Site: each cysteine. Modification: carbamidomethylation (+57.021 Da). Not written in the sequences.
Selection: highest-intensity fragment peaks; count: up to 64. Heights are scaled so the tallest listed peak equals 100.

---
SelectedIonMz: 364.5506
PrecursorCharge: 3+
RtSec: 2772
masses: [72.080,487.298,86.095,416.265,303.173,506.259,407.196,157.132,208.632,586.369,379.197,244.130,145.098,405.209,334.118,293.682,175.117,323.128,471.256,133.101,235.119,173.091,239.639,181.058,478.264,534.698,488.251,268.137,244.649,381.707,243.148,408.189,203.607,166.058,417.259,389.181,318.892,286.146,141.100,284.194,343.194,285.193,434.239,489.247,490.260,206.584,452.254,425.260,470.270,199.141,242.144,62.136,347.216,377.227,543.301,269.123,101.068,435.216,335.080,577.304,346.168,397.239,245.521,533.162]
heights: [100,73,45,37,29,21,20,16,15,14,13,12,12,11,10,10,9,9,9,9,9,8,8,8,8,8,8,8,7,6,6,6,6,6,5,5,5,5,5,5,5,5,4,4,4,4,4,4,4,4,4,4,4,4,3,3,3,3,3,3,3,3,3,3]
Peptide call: TAAYVVAIQR - 90%
PTMs: none | Formula: C49H82N14O14 | Theoretical neutral mass: 1090.6135 Da | Precursor mass error: +15.1 ppm | Protein: Glutamate dehydrogenase (gdhA1, I3R4R5) | Location: 396-405 | Observed mass: 1090.630 Da | Stretches of unproven order: T1-A2
Ion assignments:
m/z 72.080: imm V
m/z 487.298: y4
m/z 86.095: imm L/I
m/z 416.265: y3
m/z 303.173: y2
m/z 506.259: b5
m/z 407.196: b4
m/z 208.632: y3 2+
m/z 586.369: y5
m/z 379.197: a4
m/z 244.130: b3
m/z 145.098: a2
m/z 405.209: internal AAYV
m/z 293.682: y5 2+
m/z 175.117: y1
m/z 173.091: b2
m/z 478.264: a5
m/z 488.251: b5-H2O
m/z 389.181: b4-H2O
m/z 286.146: y2-NH3
m/z 284.194: internal VAI
m/z 470.270: y4-NH3
m/z 199.141: internal VV

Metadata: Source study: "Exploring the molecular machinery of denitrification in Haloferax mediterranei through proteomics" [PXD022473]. This one is from Haloferax mediterranei ATCC 33500. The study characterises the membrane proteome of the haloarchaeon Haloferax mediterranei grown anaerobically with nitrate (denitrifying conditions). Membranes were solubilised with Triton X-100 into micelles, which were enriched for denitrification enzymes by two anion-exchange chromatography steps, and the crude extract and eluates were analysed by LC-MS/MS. Sample details: strain: R-4 (ATCC 33500); material: membrane fraction (detergent micelles); genotype: wild type; treatment: anaerobic with 50 mM nitrate (denitrifying); time: 6 days anaerobic incubation; medium: 20% salt water with 0.5% yeast extract; extract: Triton X-100 solubilised membrane proteins; method: reversed-phase peptide LC, positive ESI QTOF, Auto MS/MS. Proteolysis was carried out with trypsin. Fragmentation = CID.